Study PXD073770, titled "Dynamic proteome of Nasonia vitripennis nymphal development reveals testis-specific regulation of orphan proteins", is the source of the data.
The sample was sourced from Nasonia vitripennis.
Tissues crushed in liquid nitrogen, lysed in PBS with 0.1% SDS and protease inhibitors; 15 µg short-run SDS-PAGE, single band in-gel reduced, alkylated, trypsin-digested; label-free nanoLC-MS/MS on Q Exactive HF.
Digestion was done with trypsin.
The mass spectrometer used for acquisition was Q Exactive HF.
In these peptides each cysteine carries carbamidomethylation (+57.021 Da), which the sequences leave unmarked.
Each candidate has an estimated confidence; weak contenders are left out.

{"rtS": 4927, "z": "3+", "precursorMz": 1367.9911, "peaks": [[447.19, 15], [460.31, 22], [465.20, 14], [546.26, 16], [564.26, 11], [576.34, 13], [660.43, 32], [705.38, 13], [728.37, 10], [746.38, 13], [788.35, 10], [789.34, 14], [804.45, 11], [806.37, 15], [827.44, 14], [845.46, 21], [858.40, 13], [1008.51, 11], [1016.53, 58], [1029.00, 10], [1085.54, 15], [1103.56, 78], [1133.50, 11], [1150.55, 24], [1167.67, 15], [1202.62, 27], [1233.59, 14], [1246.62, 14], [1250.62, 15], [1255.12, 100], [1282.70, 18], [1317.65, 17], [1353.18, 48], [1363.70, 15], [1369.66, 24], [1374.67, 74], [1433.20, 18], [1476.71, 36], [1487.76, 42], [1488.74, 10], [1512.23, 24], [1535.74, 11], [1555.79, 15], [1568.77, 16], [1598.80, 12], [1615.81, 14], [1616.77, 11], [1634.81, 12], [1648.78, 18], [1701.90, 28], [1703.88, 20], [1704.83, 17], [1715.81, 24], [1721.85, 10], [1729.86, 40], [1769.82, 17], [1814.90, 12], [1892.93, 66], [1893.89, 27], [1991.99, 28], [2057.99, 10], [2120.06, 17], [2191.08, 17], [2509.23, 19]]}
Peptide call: FTDTVNQCLASCPVPLELNQVCGTDDKTYDSISILK (prob. 0.99)
Modifications: only the fixed ones; Monoisotopic mass: 4100.9381 Da; Mass error: +3.3 ppm; Intensity explained: 41%; Measured neutral mass: 4100.951 Da
Peak assignments:
460.31	y4
660.43	y6 +SI
1167.67	y10
1282.70	y11 +D
1555.79	y14 +GTD
1715.81	y15 +C
858.40	y15^2
1814.90	y16 +V
1029.00	y18^2 +NQ
1085.54	y19^2 +L
2509.23	y22 +PLE
1255.12	y22^2
1353.18	y24^2 +PV
1433.20	y25^2 +C
1476.71	y26^2 +S
1512.23	y27^2 +A
1568.77	y28^2 +L
1648.78	y29^2 +C
1769.82	y31^2 +NQ
465.20	b4
564.26	b5 +V
806.37	b7 +NQ
1246.62	y22-NH3^2
447.19	b4-H2O
546.26	b5-H2O
788.35	b7-H2O
789.34	b7-NH3
1133.50	b10-NH3